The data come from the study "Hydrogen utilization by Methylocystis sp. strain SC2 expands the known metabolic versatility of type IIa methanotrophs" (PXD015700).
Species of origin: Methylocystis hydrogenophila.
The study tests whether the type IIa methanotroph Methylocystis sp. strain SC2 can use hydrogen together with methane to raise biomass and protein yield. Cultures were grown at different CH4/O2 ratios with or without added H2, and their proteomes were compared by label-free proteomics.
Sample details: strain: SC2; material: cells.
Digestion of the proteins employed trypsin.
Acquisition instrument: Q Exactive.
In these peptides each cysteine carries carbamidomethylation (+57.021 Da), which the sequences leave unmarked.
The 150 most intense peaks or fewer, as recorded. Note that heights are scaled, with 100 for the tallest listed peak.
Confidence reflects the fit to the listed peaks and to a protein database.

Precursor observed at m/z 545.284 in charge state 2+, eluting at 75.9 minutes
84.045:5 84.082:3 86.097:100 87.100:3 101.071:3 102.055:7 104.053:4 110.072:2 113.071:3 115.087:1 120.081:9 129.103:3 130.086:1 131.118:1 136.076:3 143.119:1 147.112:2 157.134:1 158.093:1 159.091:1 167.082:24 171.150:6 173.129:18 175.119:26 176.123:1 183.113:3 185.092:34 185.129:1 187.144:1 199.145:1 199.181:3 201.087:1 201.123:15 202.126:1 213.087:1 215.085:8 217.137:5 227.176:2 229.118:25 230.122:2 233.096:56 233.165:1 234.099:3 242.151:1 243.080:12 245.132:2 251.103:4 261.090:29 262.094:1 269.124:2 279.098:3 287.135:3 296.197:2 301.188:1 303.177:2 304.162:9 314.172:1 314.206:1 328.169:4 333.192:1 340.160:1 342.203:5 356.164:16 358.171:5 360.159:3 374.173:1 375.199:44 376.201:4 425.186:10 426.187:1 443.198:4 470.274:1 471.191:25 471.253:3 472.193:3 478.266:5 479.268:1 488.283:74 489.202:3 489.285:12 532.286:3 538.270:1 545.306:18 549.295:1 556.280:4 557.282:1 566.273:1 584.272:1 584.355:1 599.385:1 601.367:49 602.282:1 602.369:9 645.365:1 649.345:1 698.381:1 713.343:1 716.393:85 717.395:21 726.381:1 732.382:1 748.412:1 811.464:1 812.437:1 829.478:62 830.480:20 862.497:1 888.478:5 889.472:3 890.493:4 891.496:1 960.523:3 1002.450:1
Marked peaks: [(84.05, "E-H2O immonium"), (86.10, "L/I immonium"), (87.10, "L/I immonium isotope"), (102.06, "a1"), (104.05, "M immonium"), (157.13, "int. LA-CO"), (158.09, "y1-NH3"), (175.12, "y1"), (176.12, "y1 isotope"), (185.13, "int. LA"), (199.18, "int. IL-CO"), (201.09, "int. AE"), (201.12, "int. LD-CO"), (202.13, "int. LD-CO isotope"), (217.14, "int. ML-CO"), (227.18, "int. IL"), (229.12, "int. LD"), (230.12, "int. LD isotope"), (233.10, "a2"), (234.10, "a2 isotope"), (243.08, "b2-H2O"), (245.13, "int. ML"), (261.09, "b2"), (262.09, "b2 isotope"), (287.14, "y2-NH3"), (301.19, "y5++"), (304.16, "y2"), (314.17, "int. LAE"), (342.20, "int. LDI"), (356.16, "b3-H2O"), (358.17, "y3-NH3"), (360.16, "int. MLD"), (374.17, "b3"), (375.20, "y3"), (376.20, "y3 isotope"), (470.27, "y4-H2O"), (471.19, "b4-H2O"), (471.25, "y4-NH3"), (472.19, "b4-H2O isotope"), (488.28, "y4"), (489.20, "b4"), (489.29, "y4 isotope"), (584.27, "b5-H2O"), (601.37, "y5"), (602.28, "b5"), (602.37, "y5 isotope"), (698.38, "y6-H2O"), (716.39, "y6"), (717.40, "y6 isotope"), (811.46, "y7-H2O"), (829.48, "y7"), (830.48, "y7 isotope"), (960.52, "y8")]
Leading candidate: EMLDILAER [secure]
Modifications: none
Monoisotopic mass: 1088.5536 Da
Share of listed intensity explained: 77%
Measured neutral mass: 1088.553 Da
Residues whose order the peaks leave open: none